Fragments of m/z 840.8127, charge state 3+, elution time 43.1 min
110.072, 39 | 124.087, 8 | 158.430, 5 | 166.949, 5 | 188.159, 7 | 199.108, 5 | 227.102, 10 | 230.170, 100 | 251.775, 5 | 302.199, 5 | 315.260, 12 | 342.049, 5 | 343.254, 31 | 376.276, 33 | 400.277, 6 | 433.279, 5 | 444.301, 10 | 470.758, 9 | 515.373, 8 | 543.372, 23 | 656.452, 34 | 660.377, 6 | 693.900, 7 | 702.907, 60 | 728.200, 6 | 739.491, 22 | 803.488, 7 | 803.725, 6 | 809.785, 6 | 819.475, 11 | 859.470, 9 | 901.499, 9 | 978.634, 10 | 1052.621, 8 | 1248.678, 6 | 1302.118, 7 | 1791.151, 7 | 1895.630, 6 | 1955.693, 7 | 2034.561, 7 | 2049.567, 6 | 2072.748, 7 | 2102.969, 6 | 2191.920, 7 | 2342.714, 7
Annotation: {"230.170": "tag ion", "702.907": "y9²⁺", "656.452": "b4", "376.276": "y1", "343.254": "b1", "543.372": "b3", "739.491": "b5-CH4SO", "315.260": "a1", "819.475": "prec-CH4SO³⁺", "444.301": "b2", "227.102": "internal-PE", "978.634": "y5", "859.470": "y12²⁺", "515.373": "a3", "1052.621": "b8-CH4SO", "803.488": "b5", "693.900": "y9-H2O²⁺", "199.108": "internal-PT"}
Candidate: [+229.1629]-LTVLM[+15.9949]PTDPEEASASK[+229.1629]K[+229.1629], near certain, 99%
PTMs: a TMT 6/10/11-plex tag on the N-terminus, oxidation on M5, a TMT 6/10/11-plex tag on K16 and a TMT 6/10/11-plex tag on K17 | Calculated monoisotopic mass: 2519.4125 Da | Backbone bonds with an ion: 8 of 16 | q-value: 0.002 | From protein: Protein mono-ADP-ribosyltransferase PARP14 (Parp14, Q2EMV9) | Location: 85-101 | Taxon: Mus musculus | Measured neutral mass: 2519.416 Da

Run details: Species sampled: Mus musculus. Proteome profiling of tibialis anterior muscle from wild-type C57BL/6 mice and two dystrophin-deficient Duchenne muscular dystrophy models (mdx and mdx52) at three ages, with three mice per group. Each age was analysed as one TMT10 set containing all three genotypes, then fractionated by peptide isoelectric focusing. Experimental condition: strain: C57BL/6 background; material: tibialis anterior muscle; health: mixed: healthy and Duchenne muscular dystrophy models; multiplexed genotypes: wild type, mdx, mdx52 (3 mice each); fraction: IEF fraction 69. The peptides result from digestion with trypsin. Measured on Q Exactive (HCD).